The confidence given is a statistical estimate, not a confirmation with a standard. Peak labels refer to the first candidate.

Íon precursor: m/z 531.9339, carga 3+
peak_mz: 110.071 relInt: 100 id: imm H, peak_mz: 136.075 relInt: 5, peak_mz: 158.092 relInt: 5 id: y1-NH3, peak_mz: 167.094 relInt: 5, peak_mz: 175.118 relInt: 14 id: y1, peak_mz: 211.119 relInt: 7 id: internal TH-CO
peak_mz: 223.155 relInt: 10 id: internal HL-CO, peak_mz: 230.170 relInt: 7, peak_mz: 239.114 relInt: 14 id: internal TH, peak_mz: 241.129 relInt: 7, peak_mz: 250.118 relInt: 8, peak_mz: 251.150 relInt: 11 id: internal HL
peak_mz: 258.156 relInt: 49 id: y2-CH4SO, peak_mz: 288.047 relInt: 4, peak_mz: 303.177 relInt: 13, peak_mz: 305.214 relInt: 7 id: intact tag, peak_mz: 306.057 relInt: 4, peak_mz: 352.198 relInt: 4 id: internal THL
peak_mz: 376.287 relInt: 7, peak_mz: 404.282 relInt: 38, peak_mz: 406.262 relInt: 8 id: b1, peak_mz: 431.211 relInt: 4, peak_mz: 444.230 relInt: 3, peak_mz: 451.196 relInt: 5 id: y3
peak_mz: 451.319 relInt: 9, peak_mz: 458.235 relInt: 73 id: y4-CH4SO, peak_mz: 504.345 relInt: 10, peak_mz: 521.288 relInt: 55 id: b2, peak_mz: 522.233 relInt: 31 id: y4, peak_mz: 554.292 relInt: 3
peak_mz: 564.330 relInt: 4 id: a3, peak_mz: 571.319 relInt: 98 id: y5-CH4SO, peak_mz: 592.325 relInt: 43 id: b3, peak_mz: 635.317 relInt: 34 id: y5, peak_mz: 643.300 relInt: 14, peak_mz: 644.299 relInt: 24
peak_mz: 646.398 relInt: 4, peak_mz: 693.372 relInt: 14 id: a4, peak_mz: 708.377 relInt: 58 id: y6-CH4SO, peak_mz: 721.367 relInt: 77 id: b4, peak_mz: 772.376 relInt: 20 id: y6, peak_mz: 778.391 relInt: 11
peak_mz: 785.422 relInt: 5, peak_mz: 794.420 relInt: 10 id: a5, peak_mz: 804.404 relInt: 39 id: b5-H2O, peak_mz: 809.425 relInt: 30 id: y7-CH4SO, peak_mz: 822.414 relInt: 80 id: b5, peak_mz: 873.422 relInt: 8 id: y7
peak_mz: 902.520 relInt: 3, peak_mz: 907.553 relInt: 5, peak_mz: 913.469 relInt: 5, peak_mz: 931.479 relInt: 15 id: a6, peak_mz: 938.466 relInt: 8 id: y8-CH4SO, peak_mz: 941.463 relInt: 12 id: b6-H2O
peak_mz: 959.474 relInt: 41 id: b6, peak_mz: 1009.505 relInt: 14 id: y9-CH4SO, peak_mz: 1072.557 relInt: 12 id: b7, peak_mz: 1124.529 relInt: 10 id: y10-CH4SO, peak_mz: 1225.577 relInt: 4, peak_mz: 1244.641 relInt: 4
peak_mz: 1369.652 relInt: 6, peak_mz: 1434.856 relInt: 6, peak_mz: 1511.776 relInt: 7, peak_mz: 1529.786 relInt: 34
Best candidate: (+304.21)-TDAETHLAEM(+15.99)R
Match confidence: 99%
Precursor mass error: +0.6 ppm; Bond coverage: 9 of 10; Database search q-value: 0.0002; Protein's organism: Mus musculus; Residues whose order the peaks leave open: E9-M10

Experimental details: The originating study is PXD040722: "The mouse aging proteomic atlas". The sample derives from Mus musculus. Conditions of this sample: strain: C57BL/6J; genotype: wild type; mixed in run: ages 6, 15, 24 and 30 months. Protein digestion was performed with trypsin. What were the spectra measured on? Orbitrap Fusion Lumos.